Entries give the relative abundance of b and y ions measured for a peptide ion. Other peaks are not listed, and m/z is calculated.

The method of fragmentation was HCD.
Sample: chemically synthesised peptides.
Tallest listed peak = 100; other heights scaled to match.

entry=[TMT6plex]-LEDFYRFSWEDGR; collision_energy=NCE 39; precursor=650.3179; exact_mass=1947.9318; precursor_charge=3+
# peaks
175.119, Intensität 12 (y1)
232.140, Intensität 100 (y2)
343.254, Intensität 7 (b1)
347.167, Intensität 10 (y3)
472.297, Intensität 8 (b2)
476.210, Intensität 6 (y4)
526.749, Intensität 1 (y8++)
527.282, Intensität 6 (b6++)
587.324, Intensität 43 (b3)
600.816, Intensität 1 (b7++)
608.281, Intensität 1 (y9++)
644.332, Intensität 6 (b8++)
662.289, Intensität 6 (y5)
681.815, Intensität 24 (y10++)
734.392, Intensität 12 (b4)
737.372, Intensität 4 (b9++)
739.328, Intensität 3 (y11++)
749.321, Intensität 9 (y6)
801.893, Intensität 7 (b10++)
803.850, Intensität 2 (y12++)
859.407, Intensität 22 (b11++)
887.917, Intensität 4 (b12++)
896.390, Intensität 17 (y7)

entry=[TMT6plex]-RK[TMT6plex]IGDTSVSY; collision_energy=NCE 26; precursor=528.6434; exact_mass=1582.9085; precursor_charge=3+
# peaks
182.081, Intensität 74 (y1)
269.113, Intensität 87 (y2)
368.182, Intensität 3 (y3)
514.834, Intensität 58 (b5++)
556.261, Intensität 4 (y5)
565.358, Intensität 5 (b6++)
608.874, Intensität 67 (b7++)
658.409, Intensität 100 (b8++)
701.925, Intensität 61 (b9++)

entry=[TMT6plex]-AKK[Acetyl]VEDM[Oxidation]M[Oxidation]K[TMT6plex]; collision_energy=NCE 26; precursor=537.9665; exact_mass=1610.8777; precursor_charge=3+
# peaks
262.159, Intensität 2 (y2++)
300.208, Intensität 100 (b3++)
301.207, Intensität 1 (b1)
335.677, Intensität 24 (y3++)
349.742, Intensität 31 (b4++)
376.276, Intensität 33 (y1)
393.190, Intensität 37 (y4++)
414.263, Intensität 21 (b5++)
429.302, Intensität 23 (b2)
457.712, Intensität 14 (y5++)
471.777, Intensität 19 (b6++)
507.246, Intensität 15 (y6++)
523.311, Intensität 33 (y2)
545.294, Intensität 20 (b7++)
592.299, Intensität 5 (y7++)
599.408, Intensität 37 (b3)
618.812, Intensität 7 (b8++)
670.347, Intensität 14 (y3)
698.476, Intensität 27 (b4)
785.373, Intensität 24 (y4)
827.519, Intensität 19 (b5)
914.416, Intensität 33 (y5)
942.546, Intensität 9 (b6)
1013.484, Intensität 3 (y6)

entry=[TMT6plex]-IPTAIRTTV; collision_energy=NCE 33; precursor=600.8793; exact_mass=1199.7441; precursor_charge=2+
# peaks
219.134, Intensität 3 (y2)
343.254, Intensität 92 (b1)
429.756, Intensität 3 (y8++)
440.307, Intensität 1 (b2)
441.292, Intensität 12 (b6++)
476.283, Intensität 1 (y4)
491.816, Intensität 3 (b7++)
541.355, Intensität 2 (b3)
542.340, Intensität 6 (b8++)
589.367, Intensität 1 (y5)
612.392, Intensität 9 (b4)
660.404, Intensität 2 (y6)
725.476, Intensität 5 (b5)
761.452, Intensität 2 (y7)
858.504, Intensität 100 (y8)

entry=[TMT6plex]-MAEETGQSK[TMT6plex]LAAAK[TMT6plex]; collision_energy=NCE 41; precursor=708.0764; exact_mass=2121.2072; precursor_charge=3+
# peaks
361.211, Intensität 84 (b1)
376.276, Intensität 67 (y1)
432.248, Intensität 44 (b2)
447.313, Intensität 59 (y2)
518.350, Intensität 62 (y3)
530.368, Intensität 16 (y6++)
561.290, Intensität 73 (b3)
573.884, Intensität 22 (y7++)
589.387, Intensität 100 (y4)
637.913, Intensität 6 (y8++)
666.424, Intensität 19 (y9++)
690.333, Intensität 72 (b4)
702.471, Intensität 59 (y5)
710.879, Intensität 63 (b9++)
716.948, Intensität 11 (y10++)
767.421, Intensität 34 (b10++)
781.469, Intensität 12 (y11++)
791.381, Intensität 32 (b5)
802.940, Intensität 43 (b11++)
838.458, Intensität 30 (b12++)
845.991, Intensität 8 (y12++)
848.402, Intensität 24 (b6)
873.977, Intensität 9 (b13++)
881.509, Intensität 30 (y13++)
976.461, Intensität 42 (b7)
1059.729, Intensität 6 (y6)
1063.493, Intensität 28 (b8)
1146.761, Intensität 13 (y7)
1331.841, Intensität 6 (y9)
1420.751, Intensität 8 (b9)
1533.835, Intensität 5 (b10)
1604.872, Intensität 10 (b11)

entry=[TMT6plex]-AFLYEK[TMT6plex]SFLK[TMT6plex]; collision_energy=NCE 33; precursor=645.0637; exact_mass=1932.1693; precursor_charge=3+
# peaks
301.207, Intensität 59 (b1)
376.276, Intensität 52 (y1)
448.276, Intensität 44 (b2)
489.360, Intensität 32 (y2)
540.863, Intensität 100 (y5++)
561.360, Intensität 38 (b3)
605.384, Intensität 33 (y6++)
605.865, Intensität 78 (b6++)
636.428, Intensität 28 (y3)
649.381, Intensität 43 (b7++)
686.916, Intensität 58 (y7++)
722.916, Intensität 45 (b8++)
723.460, Intensität 47 (y4)
743.458, Intensität 35 (y8++)
779.458, Intensität 31 (b9++)
816.992, Intensität 65 (y9++)

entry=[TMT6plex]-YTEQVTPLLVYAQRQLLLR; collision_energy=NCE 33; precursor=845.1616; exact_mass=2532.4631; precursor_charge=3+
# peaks
175.119, Intensität 100 (y1)
288.203, Intensität 12 (y2)
393.234, Intensität 55 (b1)
401.287, Intensität 6 (y3)
494.281, Intensität 16 (b2)
514.371, Intensität 5 (y4)
580.849, Intensität 5 (y9++)
623.324, Intensität 25 (b3)
642.430, Intensität 14 (y5)
751.382, Intensität 40 (b4)
791.993, Intensität 30 (y13++)
842.517, Intensität 35 (y14++)
850.451, Intensität 49 (b5)
892.051, Intensität 16 (y15++)
946.528, Intensität 10 (b14++)
951.498, Intensität 62 (b6)
956.081, Intensität 43 (y16++)
1010.557, Intensität 10 (b15++)
1020.602, Intensität 30 (y17++)
1067.099, Intensität 16 (b16++)
1071.126, Intensität 79 (y18++)
1123.641, Intensität 34 (b17++)
1161.635, Intensität 13 (b8)
1180.183, Intensität 52 (b18++)
1373.788, Intensität 6 (b10)

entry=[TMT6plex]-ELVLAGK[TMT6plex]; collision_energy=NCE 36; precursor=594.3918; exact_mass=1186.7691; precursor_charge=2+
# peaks
359.213, Intensität 84 (b1)
376.276, Intensität 50 (y1)
433.297, Intensität 55 (y2)
472.297, Intensität 96 (b2)
504.334, Intensität 67 (y3)
571.365, Intensität 100 (b3)
617.418, Intensität 97 (y4)
684.449, Intensität 62 (b4)
716.487, Intensität 65 (y5)
755.486, Intensität 33 (b5)
812.508, Intensität 6 (b6)
829.571, Intensität 42 (y6)